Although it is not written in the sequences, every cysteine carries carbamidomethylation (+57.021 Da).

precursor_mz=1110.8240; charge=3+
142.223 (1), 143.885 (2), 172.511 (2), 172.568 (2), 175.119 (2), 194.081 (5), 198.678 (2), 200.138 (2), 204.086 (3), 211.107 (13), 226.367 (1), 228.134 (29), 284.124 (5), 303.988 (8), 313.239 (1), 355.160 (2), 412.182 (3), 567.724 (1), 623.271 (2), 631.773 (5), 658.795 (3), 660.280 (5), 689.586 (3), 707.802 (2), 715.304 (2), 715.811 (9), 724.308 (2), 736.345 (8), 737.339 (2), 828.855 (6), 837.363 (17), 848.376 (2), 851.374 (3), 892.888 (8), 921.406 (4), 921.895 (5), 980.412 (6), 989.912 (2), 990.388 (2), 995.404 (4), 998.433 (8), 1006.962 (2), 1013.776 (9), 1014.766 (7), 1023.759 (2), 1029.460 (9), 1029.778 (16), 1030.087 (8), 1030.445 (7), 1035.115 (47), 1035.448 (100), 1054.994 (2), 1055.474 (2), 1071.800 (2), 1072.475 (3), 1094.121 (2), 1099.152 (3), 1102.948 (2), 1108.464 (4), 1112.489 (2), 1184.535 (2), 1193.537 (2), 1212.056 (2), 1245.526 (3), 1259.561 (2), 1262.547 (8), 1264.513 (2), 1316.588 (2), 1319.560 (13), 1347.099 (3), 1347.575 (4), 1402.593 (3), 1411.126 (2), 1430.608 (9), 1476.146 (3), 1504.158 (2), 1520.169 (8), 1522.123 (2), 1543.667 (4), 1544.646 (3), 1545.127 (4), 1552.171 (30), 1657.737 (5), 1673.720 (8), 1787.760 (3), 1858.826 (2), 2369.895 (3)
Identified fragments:
ion	m/z
y1	175.12
a2	200.14
b2-NH3	211.11
b2	228.13
int(PGE)	284.12
int(PEQ)	355.16
int(QPGE)	412.18
y11-NH3++	623.27
y11++	631.77
y12++	660.28
y13-H2O++	715.30
y13-NH3++	715.81
y13++	724.31
y6	736.35
y15-NH3++	828.86
y15++	837.36
y7	851.37
y17-NH3++	921.41
y8	980.41
y18-NH3++	989.91
y18++	998.43
y27+++	1035.12
y27+++ isotope	1035.45
y19++	1054.99
y9	1108.46
y21-NH3++	1184.54
y11-NH3	1245.53
y11	1262.55
y12	1319.56
y13-NH3	1430.61
y27-CH4SO++	1520.17
y27-NH3++	1543.67
y27++	1552.17
b14	1657.74
y15	1673.72
y16	1787.76
y17	1858.83
Possible peptides:
- VQPGEQCM(ox)YILHANPEQGPGQEDSNCVTR (prob. 99%)
PTMs: oxidation on M8 | Monoisotopic mass: 3329.4500 Da | Explained intensity: 68% | Cleavages seen: 14 of 28 | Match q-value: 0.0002 | From protein: ferroxidase (CP, A0A3Q1NJB1) | Precursor neutral mass: 3329.450 Da | Order not shown by the fragments: V1-Q2, P3-I10, P15-E16, P19-G20, S24-T28

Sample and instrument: The sample comes from Bos taurus. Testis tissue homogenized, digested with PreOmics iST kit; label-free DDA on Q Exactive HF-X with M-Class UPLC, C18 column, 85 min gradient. Recorded for this sample: material: testes parenchyma. Digest: trypsin. Fragmentation by HCD.